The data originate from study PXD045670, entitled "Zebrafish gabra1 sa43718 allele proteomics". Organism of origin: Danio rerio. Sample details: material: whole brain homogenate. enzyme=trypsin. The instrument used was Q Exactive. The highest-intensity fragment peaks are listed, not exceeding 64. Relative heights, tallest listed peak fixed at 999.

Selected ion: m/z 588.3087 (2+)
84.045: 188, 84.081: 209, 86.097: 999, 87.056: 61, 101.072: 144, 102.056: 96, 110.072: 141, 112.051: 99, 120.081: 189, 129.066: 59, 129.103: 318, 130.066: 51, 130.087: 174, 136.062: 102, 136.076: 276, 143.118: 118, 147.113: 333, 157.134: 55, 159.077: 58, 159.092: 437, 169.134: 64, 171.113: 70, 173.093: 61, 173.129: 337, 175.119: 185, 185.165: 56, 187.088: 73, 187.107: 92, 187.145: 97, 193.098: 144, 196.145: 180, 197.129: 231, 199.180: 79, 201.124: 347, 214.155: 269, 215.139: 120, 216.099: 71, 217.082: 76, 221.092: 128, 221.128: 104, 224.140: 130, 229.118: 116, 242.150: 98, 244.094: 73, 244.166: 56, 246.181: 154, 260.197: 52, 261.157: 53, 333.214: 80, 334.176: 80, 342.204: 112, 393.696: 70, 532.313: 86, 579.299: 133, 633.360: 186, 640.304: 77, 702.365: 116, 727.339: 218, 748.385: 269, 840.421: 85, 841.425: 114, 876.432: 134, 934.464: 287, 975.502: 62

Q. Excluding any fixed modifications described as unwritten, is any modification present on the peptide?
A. Modifications to report: none.

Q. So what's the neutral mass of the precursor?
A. Evaluating 2 × (m/z − 1.00728) gives 1174.603 Da.

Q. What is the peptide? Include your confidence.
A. QLWDTAQSVK
Confidence in the match: very strong

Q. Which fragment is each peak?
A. {"L/I immonium": 86.097, "W immonium": 159.092, "y1": 147.113, "y1-H2O": 129.103, "y8": 934.464, "y7": 748.385, "a2": 214.155, "K-NH3 immonium": 84.081, "Q-NH3 immonium": 84.045, "y6": 633.360, "y1-NH3": 130.087, "y2": 246.181, "a1": 101.072, "parent-H2O(2+)": 579.299, "b2-H2O": 224.140, "b2": 242.150, "y5": 532.313, "y3": 333.214}

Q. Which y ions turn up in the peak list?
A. y1, y2, y3, y5, y6, y7 and y8.

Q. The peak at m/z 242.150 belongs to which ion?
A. The annotation at m/z 242.150 is b2, which stands for the first 2 residues (QL), charge 1+.

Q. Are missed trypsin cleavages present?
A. No.